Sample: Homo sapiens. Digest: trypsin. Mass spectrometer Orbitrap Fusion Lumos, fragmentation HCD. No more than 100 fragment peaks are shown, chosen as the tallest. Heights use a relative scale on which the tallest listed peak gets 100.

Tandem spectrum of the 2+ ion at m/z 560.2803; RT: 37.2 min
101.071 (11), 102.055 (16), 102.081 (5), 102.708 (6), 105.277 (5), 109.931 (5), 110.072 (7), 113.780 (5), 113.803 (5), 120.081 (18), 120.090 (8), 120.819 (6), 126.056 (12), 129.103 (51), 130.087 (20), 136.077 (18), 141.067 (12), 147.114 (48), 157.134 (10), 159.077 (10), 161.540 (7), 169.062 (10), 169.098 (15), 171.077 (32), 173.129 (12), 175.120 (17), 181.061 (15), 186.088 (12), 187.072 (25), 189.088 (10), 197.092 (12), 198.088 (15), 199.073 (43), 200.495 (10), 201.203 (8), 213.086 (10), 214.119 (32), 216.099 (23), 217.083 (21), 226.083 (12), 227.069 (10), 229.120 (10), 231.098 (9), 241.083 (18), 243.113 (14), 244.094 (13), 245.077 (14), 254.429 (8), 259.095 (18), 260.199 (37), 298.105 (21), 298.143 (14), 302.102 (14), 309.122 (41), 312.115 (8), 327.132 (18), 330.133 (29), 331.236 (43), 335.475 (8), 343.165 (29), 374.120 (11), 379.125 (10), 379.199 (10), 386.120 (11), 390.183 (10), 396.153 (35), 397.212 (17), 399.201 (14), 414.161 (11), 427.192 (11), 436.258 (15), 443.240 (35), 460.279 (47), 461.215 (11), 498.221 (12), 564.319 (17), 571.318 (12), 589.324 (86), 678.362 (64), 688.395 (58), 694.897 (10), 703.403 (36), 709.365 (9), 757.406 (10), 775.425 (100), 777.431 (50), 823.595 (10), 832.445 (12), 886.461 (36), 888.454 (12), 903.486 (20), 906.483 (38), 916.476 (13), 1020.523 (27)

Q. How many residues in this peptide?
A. The peptide has 10 residues.

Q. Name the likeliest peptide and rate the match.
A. ESQSVEEALK - fairly confident, 90%

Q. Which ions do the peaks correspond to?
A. Q immonium = 101.071; a1 = 102.055; y1-H2O = 129.103; y1-NH3 = 130.087; y1 = 147.114; a2 = 189.088; b2-H2O = 199.073; b2 = 217.083; y2 = 260.199; b3-H2O = 327.132; internal EEA = 330.133; y3 = 331.236; b4-H2O = 414.161; y8-H2O²⁺ = 443.240; y4 = 460.279; y5-H2O = 571.318; y5 = 589.324; y6 = 688.395; y7 = 775.425; y8-NH3 = 886.461; y8 = 903.486

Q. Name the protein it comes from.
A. GMP synthase [glutamine-hydrolyzing] (GMPS, P49915), residues 279 to 288.

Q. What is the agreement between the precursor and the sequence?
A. Compared with the calculated m/z (560.2800), the error amounts to +0.5 ppm.